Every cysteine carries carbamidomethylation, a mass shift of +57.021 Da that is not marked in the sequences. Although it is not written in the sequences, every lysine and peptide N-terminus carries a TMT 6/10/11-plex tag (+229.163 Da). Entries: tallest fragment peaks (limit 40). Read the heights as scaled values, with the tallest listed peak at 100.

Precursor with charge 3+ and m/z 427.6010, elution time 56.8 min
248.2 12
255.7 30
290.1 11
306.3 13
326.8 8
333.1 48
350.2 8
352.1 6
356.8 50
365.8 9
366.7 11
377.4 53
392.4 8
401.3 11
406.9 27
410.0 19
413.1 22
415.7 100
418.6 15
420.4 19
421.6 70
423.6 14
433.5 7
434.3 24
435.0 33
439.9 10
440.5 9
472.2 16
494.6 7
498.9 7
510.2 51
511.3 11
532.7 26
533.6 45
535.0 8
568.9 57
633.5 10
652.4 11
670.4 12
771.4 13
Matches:
#1 LLLTTPTHR, probability 90%
Formula: C55[13C]4H102N15[15N]O15
Calculated monoisotopic mass: 1279.7815 Da
Matched intensity: 41%
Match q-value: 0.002
Protein: Slit homolog 3 protein (Slit3, Q9WVB4)
Residues: 894-902
Precursor neutral mass: 1279.781 Da
Peak labels: precursor-H2O+++ (421.6), b5-H2O++ (377.4), y4 (510.2), y6++ (356.8), b6++ (435.0), y4++ (255.7), y3 (413.1), y5++ (306.3), b5 (771.4), b4 (670.4), b4-H2O (652.4), y4 isotope (511.3), b4-H2O++ (326.8)

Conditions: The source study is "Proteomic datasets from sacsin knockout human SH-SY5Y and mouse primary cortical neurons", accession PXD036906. The sample is from Mus musculus. The protein sample was treated with trypsin for digestion. For these spectra the fragmentation method was CID. Expect fragment mass errors of up to 0.5 m/z.